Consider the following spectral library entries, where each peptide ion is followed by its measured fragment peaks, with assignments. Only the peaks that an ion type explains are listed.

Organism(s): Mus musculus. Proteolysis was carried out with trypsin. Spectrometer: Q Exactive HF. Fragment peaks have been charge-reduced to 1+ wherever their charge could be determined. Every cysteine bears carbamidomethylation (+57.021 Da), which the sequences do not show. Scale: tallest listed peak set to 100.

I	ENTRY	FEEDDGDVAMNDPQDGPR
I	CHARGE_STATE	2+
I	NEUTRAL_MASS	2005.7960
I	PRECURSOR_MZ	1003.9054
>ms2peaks
1. 669.331 (100) (y6)
2. 1100.482 (63) (y10)
3. 329.193 (46) (y3)
4. 1029.442 (37) (y9)
5. 277.119 (22) (b2)
6. 249.124 (15) (a2)
7. 1199.542 (12) (y11)
8. 898.402 (11) (y8)
9. 784.358 (10) (y7)
10. 808.265 (7) (b7)
11. 1314.572 (4) (y12)
12. 175.119 (3) (y1)
13. 288.083 (3) (int(DDG))
$$$$
Estimated probability: 0.99

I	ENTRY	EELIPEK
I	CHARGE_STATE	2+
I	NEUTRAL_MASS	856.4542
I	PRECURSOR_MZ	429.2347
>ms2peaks
1. 373.208 (100) (y3)
2. 147.113 (13) (y1)
3. 227.103 (13) (int(PE))
4. 354.166 (10) (b3-H2O)
5. 276.156 (10) (y2)
6. 231.098 (8) (a2)
7. 486.292 (8) (y4)
8. 599.376 (7) (y5)
9. 199.108 (7) (int(PE-CO))
10. 241.082 (6) (b2-H2O)
11. 258.145 (6) (y2-H2O)
12. 259.093 (5) (b2)
13. 355.197 (5) (y3-H2O)
$$$$
Estimated probability: 0.90
Close rivals: EELLPEK [0.10]

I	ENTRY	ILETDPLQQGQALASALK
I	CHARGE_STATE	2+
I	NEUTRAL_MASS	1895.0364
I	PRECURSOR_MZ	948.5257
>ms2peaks
1. 1324.757 (100) (y13)
2. 858.505 (19) (y9)
3. 227.175 (19) (b2)
4. 986.564 (18) (y10)
5. 1114.623 (17) (y11)
6. 199.180 (17) (a2)
7. 418.266 (10) (y4)
8. 1439.787 (10) (y14)
9. 489.303 (10) (y5)
10. 572.291 (8) (b5)
11. 1540.838 (7) (y15)
12. 356.217 (7) (b3)
13. 339.203 (5) (int(PLQ))
14. 346.124 (5) (int(ETD))
15. 1307.731 (5) (y13-NH3)
16. 459.208 (5) (int(LETD))
17. 328.114 (4) (int(ETD-H2O))
18. 602.388 (4) (y6)
19. 969.537 (4) (y10-NH3)
20. 673.424 (3) (y7)
21. 243.134 (3) (int(LE))
22. 1097.605 (3) (y11-NH3)
23. 554.281 (3) (b5-H2O)
24. 147.113 (3) (y1)
25. 910.491 (2) (b8)
26. 1227.702 (2) (y12)
27. 557.814 (2) (y11^2)
28. 940.015 (2) (precursor-NH3^2)
29. 260.197 (2) (y2)
30. 331.233 (2) (y3)
31. 467.263 (2) (int(PLQQ))
32. 1652.843 (2) (y16-NH3)
33. 211.144 (2) (int(PL))
34. 183.149 (1) (int(PL-CO))
35. 344.181 (1) (int(LET))
36. 326.171 (1) (int(DPL))
37. 439.254 (1) (b4-H2O)
38. 242.149 (1) (int(LQ))
$$$$
Estimated probability: 0.99